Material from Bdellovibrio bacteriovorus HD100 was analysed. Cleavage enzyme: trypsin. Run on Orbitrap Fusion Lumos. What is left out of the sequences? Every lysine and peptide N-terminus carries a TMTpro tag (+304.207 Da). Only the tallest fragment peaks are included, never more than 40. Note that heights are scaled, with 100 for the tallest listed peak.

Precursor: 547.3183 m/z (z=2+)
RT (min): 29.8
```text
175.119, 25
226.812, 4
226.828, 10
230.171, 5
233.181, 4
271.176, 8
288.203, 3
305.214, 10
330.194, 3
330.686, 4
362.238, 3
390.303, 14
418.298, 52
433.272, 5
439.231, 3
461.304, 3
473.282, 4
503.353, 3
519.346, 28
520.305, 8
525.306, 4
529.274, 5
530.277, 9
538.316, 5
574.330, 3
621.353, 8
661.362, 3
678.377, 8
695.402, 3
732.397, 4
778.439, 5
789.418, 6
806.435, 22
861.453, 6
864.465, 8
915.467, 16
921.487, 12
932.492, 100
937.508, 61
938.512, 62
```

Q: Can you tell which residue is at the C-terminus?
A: R (arginine).

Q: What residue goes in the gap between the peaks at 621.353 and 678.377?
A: Difference 57.024, in line with glycine (G) (residue mass 57.021).

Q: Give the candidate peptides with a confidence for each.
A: GASTGQLR (99%)

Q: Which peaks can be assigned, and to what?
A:
175.119  y1
271.176  y2-NH3
288.203  y2
305.214  tag ion
362.238  b1
433.272  b2
473.282  y4
520.305  b3
538.316  precursor-H2O^2+
574.330  y5
621.353  b4
661.362  y6
678.377  b5
732.397  y7
778.439  a6
806.435  b6

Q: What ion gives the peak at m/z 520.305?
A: m/z 520.305 is identified as b3, representing the first 3 residues (GAS), charge 1+.

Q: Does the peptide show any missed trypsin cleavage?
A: No, none.

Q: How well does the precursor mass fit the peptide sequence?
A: Calculated m/z 547.3179 implies an error of +0.8 ppm.